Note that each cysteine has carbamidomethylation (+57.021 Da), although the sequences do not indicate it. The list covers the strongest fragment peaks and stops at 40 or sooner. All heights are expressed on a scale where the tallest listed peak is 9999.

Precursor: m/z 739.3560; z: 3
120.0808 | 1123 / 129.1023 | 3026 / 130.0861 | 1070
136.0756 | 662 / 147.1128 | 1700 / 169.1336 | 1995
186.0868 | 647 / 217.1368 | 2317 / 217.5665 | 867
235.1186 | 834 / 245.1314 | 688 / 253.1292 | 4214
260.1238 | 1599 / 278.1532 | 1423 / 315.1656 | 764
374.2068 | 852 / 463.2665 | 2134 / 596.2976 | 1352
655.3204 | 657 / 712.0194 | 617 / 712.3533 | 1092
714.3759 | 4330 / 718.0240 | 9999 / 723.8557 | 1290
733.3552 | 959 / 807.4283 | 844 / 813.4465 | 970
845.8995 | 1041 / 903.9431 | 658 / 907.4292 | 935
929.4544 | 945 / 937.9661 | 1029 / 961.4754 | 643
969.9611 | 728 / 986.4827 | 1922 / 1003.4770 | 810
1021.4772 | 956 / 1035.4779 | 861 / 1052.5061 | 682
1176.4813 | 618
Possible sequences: {"RGQVYSSEQRPGTPM[Oxidation]FTMK": "probable"}
Modifications: oxidation on M15 | Formula: C94H150N28O30S2 | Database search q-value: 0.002 | Organism: Phaffia rhodozyma | Precursor neutral mass: 2215.046 Da | Order not shown by the fragments: R1-E8, P11-T13, P14-M15, F16-T17
Peak annotations:
imm(F): 120.0808
y1-H2O: 129.1023
y1-NH3: 130.0861
imm(Y): 136.0756
y1: 147.1128
y2: 278.1532
b10++: 596.2976
y11++: 655.3204
p-CH4SO+++: 718.0240
b13++: 723.8557
p-H2O+++: 733.3552
b15++: 845.8995
b8: 907.4292
y9-CH4SO: 961.4754
b17++: 969.9611
y18-H2O++: 1021.4772
b9: 1035.4779

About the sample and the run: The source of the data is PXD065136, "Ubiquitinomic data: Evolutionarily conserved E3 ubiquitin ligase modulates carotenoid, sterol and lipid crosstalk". Sampled organism(s): Phaffia rhodozyma. Experimental condition: strain: CBS 6938; genotype: wild type; material: cells; time: 12 h culture; extract: K-ε-GG ubiquitin remnant peptide enrichment. Proteins were proteolysed with trypsin. The instrument was Q Exactive HF-X, and the fragmentation method was HCD.